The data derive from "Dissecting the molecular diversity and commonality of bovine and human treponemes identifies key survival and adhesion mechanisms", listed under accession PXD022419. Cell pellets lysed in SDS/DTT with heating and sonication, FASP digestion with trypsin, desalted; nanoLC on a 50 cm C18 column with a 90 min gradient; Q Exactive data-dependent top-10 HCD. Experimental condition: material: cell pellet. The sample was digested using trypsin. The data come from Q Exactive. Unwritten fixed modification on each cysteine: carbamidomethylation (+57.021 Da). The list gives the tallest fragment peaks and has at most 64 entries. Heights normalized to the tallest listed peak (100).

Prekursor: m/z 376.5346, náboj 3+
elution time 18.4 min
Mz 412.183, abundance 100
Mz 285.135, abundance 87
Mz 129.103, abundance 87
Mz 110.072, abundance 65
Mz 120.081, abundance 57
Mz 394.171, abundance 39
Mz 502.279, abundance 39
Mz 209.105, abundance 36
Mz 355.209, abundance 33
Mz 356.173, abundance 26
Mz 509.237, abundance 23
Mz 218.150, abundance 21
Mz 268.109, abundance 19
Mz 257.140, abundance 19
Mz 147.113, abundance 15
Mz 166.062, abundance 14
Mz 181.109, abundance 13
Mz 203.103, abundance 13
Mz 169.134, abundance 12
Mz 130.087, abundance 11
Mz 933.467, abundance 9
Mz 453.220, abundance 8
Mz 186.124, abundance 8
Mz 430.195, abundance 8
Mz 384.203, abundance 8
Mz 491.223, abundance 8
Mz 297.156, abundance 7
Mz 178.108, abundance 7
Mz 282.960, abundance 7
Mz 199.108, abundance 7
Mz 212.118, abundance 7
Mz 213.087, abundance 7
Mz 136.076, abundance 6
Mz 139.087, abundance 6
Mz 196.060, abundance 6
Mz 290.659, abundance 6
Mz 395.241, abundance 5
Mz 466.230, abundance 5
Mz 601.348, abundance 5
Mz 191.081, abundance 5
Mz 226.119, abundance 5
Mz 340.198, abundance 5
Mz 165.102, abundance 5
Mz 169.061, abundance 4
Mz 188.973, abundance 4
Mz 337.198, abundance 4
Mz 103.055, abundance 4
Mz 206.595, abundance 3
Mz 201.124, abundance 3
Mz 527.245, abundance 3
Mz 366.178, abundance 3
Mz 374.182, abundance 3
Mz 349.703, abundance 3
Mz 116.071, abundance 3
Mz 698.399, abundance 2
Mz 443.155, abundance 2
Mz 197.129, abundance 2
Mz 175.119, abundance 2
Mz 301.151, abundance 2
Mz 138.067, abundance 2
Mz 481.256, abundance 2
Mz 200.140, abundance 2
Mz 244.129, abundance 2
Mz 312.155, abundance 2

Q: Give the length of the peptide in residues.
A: The peptide has 10 residues.

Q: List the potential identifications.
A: EGKDPVFHAK
Assignment confidence: 0.99

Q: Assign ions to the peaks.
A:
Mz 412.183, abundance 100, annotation b4-H2O
Mz 285.135, abundance 87, annotation internal FH
Mz 129.103, abundance 87, annotation y1-H2O
Mz 110.072, abundance 65, annotation imm H
Mz 120.081, abundance 57, annotation imm F
Mz 394.171, abundance 39, annotation none
Mz 502.279, abundance 39, annotation y4
Mz 209.105, abundance 36, annotation internal HA
Mz 355.209, abundance 33, annotation y3
Mz 356.173, abundance 26, annotation internal FHA
Mz 509.237, abundance 23, annotation b5-H2O
Mz 218.150, abundance 21, annotation y2
Mz 268.109, abundance 19, annotation none
Mz 257.140, abundance 19, annotation internal FH-CO
Mz 147.113, abundance 15, annotation y1
Mz 166.062, abundance 14, annotation none
Mz 181.109, abundance 13, annotation internal HA-CO
Mz 203.103, abundance 13, annotation none
Mz 169.134, abundance 12, annotation internal PV-CO
Mz 130.087, abundance 11, annotation y1-NH3
Mz 933.467, abundance 9, annotation none
Mz 453.220, abundance 8, annotation none
Mz 186.124, abundance 8, annotation internal GK
Mz 430.195, abundance 8, annotation b4
Mz 384.203, abundance 8, annotation internal VFH
Mz 491.223, abundance 8, annotation none
Mz 297.156, abundance 7, annotation b3-H2O
Mz 178.108, abundance 7, annotation y3(2+)
Mz 282.960, abundance 7, annotation none
Mz 199.108, abundance 7, annotation none
Mz 212.118, abundance 7, annotation none
Mz 213.087, abundance 7, annotation internal DP
Mz 136.076, abundance 6, annotation none
Mz 139.087, abundance 6, annotation none
Mz 196.060, abundance 6, annotation none
Mz 290.659, abundance 6, annotation none
Mz 395.241, abundance 5, annotation none
Mz 466.230, abundance 5, annotation none
Mz 601.348, abundance 5, annotation y5
Mz 191.081, abundance 5, annotation none
Mz 226.119, abundance 5, annotation none
Mz 340.198, abundance 5, annotation none
Mz 165.102, abundance 5, annotation none
Mz 169.061, abundance 4, annotation b2-H2O
Mz 188.973, abundance 4, annotation none
Mz 337.198, abundance 4, annotation y3-H2O
Mz 103.055, abundance 4, annotation none
Mz 206.595, abundance 3, annotation b4-H2O(2+)
Mz 201.124, abundance 3, annotation y2-NH3
Mz 527.245, abundance 3, annotation b5
Mz 366.178, abundance 3, annotation none
Mz 374.182, abundance 3, annotation none
Mz 349.703, abundance 3, annotation y6(2+)
Mz 116.071, abundance 3, annotation none
Mz 698.399, abundance 2, annotation y6
Mz 443.155, abundance 2, annotation none
Mz 197.129, abundance 2, annotation internal PV
Mz 175.119, abundance 2, annotation none
Mz 301.151, abundance 2, annotation internal GKD
Mz 138.067, abundance 2, annotation none
Mz 481.256, abundance 2, annotation internal PVFH
Mz 200.140, abundance 2, annotation y2-H2O
Mz 244.129, abundance 2, annotation internal KD
Mz 312.155, abundance 2, annotation internal DPV

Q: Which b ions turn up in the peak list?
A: b4 and b5.

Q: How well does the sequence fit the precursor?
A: Calculation gives m/z 376.5330, hence an error of +4.3 ppm.